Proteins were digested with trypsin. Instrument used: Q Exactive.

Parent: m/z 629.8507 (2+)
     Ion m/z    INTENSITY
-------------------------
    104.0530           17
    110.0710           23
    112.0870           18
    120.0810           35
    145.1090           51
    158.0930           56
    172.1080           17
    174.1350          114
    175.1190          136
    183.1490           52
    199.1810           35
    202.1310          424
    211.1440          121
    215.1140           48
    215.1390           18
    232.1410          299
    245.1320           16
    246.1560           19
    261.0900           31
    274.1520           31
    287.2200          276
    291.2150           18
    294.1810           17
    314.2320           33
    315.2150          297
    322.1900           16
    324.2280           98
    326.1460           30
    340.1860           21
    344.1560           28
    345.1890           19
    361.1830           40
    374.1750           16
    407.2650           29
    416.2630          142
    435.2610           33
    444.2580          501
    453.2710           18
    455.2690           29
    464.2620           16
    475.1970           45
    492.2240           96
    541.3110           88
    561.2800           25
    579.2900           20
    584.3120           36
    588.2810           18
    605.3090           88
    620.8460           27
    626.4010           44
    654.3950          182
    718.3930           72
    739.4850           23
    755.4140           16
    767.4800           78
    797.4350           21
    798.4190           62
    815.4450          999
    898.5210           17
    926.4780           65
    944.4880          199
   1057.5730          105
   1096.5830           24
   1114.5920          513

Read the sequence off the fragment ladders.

Precursor m/z 629.8507, charge 2+, neutral mass 1257.687 Da.

y series (read from the C-terminus; start 19.018, water plus a proton):
y1 175.1190: +156.1012 = R
y2 232.1410: +57.0220 = G
y3 361.1830: +129.0420 = E
y4 492.2240: +131.0410 = M
y5 605.3090: +113.0850 = L/I
y6 718.3930: +113.0840 = L/I
y7 815.4450: +97.0520 = P
y8 944.4880: +129.0430 = E
y9 1057.5730: +113.0850 = L/I
How far from the last y ion to MH+? 201.12 = G with the terminal +144.10

With a proton (1.007) as the starting point, the b ladder from the N-terminus reads:
b1 202.1310: +201.1237 = G with the terminal +144.10
b2 315.2150: +113.0840 = L/I
b3 444.2580: +129.0430 = E
b4 541.3110: +97.0530 = P
b5 654.3950: +113.0840 = L/I
b6 767.4800: +113.0850 = L/I
b7 898.5210: +131.0410 = M
Last b -> MH+ - H2O (whole peptide): 342.16 = a mass that would fit R + W

The matched peptide reads [iTRAQ4plex]-GIEPLIMEGR and has a calculated mass of 1257.687 Da. The steps do not tell L from I, so the letters chosen there are not shown by the ladders.

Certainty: 0.99
Annotation:
- imm M, 104.05
- imm R-17, 112.09
- tag ion, 145.11
- y1-17, 158.09
- a1, 174.14
- y1, 175.12
- int(PL-28), 183.15
- b1, 202.13
- int(PL), 211.14
- y2-17, 215.11
- y2, 232.14
- int(IM), 245.13
- int(ME), 261.09
- a2, 287.22
- b2, 315.22
- int(PLI), 324.23
- int(IEP), 340.19
- y3-17, 344.16
- y3, 361.18
- int(IME), 374.18
- a3, 416.26
- b3, 444.26
- int(IEPL), 453.27
- int(PLIM), 455.27
- y4-17, 475.20
- y4, 492.22
- b4, 541.31
- int(PLIME), 584.31
- y5-17, 588.28
- y5, 605.31
- p-18(2+), 620.85
- a5, 626.40
- b5, 654.40
- y6, 718.39
- a6, 739.49
- b6, 767.48
- y7-18, 797.44
- y7-17, 798.42
- y7, 815.45
- b7, 898.52
- y8-18, 926.48
- y8, 944.49
- y9, 1057.57